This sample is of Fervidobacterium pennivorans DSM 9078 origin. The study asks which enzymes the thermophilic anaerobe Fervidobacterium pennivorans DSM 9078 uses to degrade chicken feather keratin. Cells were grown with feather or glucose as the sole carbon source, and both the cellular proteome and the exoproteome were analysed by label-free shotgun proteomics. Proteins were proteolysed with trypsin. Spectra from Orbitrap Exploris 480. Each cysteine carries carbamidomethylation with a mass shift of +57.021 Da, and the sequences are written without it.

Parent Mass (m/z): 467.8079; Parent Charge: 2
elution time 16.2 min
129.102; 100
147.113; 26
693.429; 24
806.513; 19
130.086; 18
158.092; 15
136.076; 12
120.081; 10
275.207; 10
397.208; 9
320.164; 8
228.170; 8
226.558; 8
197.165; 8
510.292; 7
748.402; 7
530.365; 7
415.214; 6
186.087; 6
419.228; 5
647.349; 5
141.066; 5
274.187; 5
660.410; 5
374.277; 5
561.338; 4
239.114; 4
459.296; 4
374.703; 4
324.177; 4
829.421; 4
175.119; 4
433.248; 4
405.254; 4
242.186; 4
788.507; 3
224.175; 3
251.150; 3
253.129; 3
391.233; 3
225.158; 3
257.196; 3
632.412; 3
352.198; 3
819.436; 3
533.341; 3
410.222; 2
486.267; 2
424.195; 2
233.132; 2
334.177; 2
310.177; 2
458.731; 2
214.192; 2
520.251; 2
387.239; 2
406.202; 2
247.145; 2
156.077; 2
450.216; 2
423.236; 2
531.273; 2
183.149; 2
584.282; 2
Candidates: {"KLYGVVKK": "99%"}
PTMs: none
Share of listed intensity explained: 62%
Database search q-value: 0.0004
Protein: PDZ domain-containing protein (Ferpe_0387, H9UAI4)
Location: 208-215
Protein's organism: Fervidobacterium pennivorans
Precursor neutral mass: 933.601 Da
Order not fixed by the main ion series: G4-V5
Annotation: 129.102 [y1-H2O] | 147.113 [y1] | 693.429 [y6] | 806.513 [y7] | 130.086 [y1-NH3] | 136.076 [Y immonium] | 275.207 [y2] | 530.365 [y5] | 419.228 [int YGVV] | 660.410 [b6] | 374.277 [y3] | 561.338 [b5] | 459.296 [precursor-NH3++] | 433.248 [int LYGV] | 405.254 [b3] | 242.186 [b2] | 788.507 [b7] | 224.175 [b2-H2O] | 225.158 [b2-NH3] | 257.196 [y2-H2O] | 632.412 [a6] | 533.341 [a5] | 334.177 [int LYG] | 214.192 [a2] | 387.239 [b3-H2O]
Likely interfering peptide: NATHISYK (2+), giving 186.087 [b2] | 310.177 [y2] | 397.208 [y3] | 424.195 [b4] | 510.292 [y4] | 647.349 [y5] | 748.402 [y6] | 819.436 [y7]